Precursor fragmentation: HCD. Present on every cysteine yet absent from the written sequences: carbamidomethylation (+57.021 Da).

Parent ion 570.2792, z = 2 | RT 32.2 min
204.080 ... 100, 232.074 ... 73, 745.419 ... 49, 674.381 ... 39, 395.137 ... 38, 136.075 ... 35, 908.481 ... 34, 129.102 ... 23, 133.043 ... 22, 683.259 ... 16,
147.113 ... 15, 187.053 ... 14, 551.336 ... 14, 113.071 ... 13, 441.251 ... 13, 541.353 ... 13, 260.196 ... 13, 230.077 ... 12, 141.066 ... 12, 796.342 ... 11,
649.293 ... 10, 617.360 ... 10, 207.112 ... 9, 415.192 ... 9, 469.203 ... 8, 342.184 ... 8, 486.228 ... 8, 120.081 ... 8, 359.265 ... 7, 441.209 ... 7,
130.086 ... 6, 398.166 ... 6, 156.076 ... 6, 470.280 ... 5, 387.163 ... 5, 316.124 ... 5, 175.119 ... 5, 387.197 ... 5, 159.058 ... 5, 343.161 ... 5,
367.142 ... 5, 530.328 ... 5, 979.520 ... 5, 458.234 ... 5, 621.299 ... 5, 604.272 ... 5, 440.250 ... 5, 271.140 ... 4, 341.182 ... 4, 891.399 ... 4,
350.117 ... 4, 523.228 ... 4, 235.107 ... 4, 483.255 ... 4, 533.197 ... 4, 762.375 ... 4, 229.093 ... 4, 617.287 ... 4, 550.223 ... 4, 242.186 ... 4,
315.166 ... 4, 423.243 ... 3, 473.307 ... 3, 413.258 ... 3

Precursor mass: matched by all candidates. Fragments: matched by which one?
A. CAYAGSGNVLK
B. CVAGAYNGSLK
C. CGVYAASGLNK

Candidate A.

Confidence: almost certain, 99%
Fragment matches:
  147.113 y1 +K
  260.196 y2 +L
  359.265 y3 +V
  473.307 y4 +N
  530.328 y5 +G
  617.360 y6 +S
  674.381 y7 +G
  745.419 y8 +A
  908.481 y9 +Y
  979.520 y10 +A
  232.074 b2 +CA
  395.137 b3 +Y
  129.102 y1-18
  130.086 y1-17
  242.186 y2-18
  133.043 a1
  204.080 a2
  367.142 a3
  207.112 internal AY-28
  235.107 internal AY
  271.140 internal GNV
  316.124 internal GSGN
  136.075 imm. Y